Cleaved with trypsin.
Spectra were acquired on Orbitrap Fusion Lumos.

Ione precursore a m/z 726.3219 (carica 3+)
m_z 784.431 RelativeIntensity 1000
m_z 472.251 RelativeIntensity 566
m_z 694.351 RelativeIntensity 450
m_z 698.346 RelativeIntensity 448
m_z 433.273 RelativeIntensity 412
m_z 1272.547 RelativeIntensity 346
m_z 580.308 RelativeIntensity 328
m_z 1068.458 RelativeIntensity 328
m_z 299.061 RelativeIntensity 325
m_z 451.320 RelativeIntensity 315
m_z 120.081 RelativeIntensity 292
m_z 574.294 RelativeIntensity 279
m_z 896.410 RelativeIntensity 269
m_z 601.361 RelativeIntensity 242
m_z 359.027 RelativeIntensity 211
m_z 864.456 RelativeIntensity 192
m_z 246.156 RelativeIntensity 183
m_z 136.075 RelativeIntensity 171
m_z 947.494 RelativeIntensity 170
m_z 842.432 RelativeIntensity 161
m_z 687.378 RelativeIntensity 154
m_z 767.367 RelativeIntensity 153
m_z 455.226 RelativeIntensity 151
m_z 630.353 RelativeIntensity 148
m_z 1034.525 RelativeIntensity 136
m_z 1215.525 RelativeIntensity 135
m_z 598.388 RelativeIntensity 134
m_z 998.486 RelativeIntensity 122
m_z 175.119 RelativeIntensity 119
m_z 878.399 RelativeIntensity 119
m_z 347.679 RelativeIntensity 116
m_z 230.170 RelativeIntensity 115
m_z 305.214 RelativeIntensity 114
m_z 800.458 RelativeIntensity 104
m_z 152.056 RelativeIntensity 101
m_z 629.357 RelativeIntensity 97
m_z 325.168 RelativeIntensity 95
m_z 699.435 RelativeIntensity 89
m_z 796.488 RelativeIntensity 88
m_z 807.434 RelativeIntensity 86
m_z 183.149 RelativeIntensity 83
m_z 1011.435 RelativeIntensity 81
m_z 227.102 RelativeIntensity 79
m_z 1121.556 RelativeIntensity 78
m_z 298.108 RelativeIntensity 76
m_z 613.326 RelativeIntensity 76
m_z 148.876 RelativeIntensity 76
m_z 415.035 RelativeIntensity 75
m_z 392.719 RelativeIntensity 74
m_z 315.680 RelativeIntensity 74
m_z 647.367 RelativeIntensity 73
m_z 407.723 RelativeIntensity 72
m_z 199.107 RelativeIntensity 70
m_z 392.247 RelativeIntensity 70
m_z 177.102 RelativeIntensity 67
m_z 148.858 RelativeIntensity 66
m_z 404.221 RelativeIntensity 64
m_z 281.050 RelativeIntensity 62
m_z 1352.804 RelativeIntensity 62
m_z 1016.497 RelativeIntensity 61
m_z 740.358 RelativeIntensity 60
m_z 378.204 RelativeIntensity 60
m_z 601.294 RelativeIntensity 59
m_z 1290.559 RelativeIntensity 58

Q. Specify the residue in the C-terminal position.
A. Arginine, written R.

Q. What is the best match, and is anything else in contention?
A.
1. (+304.21)-QM(+15.99)NLGFGDES(+79.97)PEPEAR [99%]

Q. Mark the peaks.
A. 120.081: imm(F), 175.119: y(1), 199.107: int(PE-CO), 227.102: int(PE), 246.156: y(2), 305.214: cleaved tag, 433.273: b(1), 455.226: y(4)-NH3, 472.251: y(4), 580.308: b(2), 601.294: y(5), 630.353: b(3)-CH4SO, 694.351: b(3), 698.346: y(6), 767.367: y(7)-H3PO4, 800.458: b(5)-CH4SO, 807.434: b(4), 864.456: b(5), 896.410: y(8)-H3PO4, 1011.435: y(9)-H3PO4, 1068.458: y(10)-H3PO4, 1215.525: y(11)-H3PO4, 1272.547: y(12)-H3PO4

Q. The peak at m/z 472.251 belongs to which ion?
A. m/z 472.251 is y(4): the last 4 residues (PEAR), charge 1+.

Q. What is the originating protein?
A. Rho GTPase-activating protein 23 (Arhgap23, Q69ZH9), residues 506 to 521.

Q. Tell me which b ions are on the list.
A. b1, b2, b3, b4 and b5.

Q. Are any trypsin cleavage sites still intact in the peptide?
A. It has none.